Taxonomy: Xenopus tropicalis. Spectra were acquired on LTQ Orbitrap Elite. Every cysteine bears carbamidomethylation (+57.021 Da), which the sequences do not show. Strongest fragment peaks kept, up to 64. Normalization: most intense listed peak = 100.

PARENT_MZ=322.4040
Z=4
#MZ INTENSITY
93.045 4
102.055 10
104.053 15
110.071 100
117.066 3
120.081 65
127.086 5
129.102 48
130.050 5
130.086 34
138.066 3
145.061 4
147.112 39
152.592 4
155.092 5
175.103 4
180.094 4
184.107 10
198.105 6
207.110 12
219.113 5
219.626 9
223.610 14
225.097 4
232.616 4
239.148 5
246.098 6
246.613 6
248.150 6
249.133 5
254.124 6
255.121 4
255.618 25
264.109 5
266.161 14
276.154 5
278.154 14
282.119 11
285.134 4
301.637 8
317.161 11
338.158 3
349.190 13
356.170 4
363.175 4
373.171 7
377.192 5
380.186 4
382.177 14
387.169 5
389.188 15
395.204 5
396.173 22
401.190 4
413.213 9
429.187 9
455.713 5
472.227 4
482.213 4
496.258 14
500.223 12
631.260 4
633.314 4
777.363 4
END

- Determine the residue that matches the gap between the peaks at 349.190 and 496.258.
  The gap equals 147.068 and corresponds to phenylalanine (F), which has a residue mass of 147.068.

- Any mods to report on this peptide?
  Yes, it is modified: deamidation on N4.

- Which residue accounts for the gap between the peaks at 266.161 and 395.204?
  They sit 129.043 apart, and that matches glutamate (E) (residue mass 129.043).

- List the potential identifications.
  HKEN[Deamidated]GSHFAMK (prob. 99%)

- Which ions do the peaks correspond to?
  [(110.071, "imm(H)"), (120.081, "imm(F)"), (129.102, "y_1-H2O"), (147.112, "y_1"), (130.086, "y_1-NH3"), (255.618, "b_4(2+)"), (396.173, "b_7(2+)"), (389.188, "y_7(2+)"), (104.053, "imm(M)"), (266.161, "b_2"), (278.154, "y_2"), (496.258, "y_4"), (349.190, "y_3"), (282.119, "int. GSH"), (317.161, "y_5(2+)"), (102.055, "imm(E)"), (429.187, "int. GSHF"), (373.171, "int. KEN[Deamidated]"), (248.150, "b_2-H2O"), (246.613, "b_4-H2O(2+)"), (198.105, "b_3(2+)"), (219.113, "int. FA"), (377.192, "b_3-H2O"), (264.109, "int. GSH-H2O"), (395.204, "b_3"), (387.169, "b_7-H2O(2+)"), (249.133, "b_2-NH3"), (225.097, "int. SH"), (285.134, "int. HF"), (356.170, "int. HFA"), (777.363, "y_7"), (380.186, "y_7-H2O(2+)"), (633.314, "y_5"), (145.061, "int. GS"), (117.066, "int. GS-CO")]

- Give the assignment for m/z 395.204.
  The signal at m/z 395.204 corresponds to b_3, namely the first 3 residues (HKE), charge 1+.

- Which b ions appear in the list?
  b2, b3, b4 and b7.

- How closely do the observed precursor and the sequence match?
  Against the calculated m/z of 322.4041, the error is -0.4 ppm.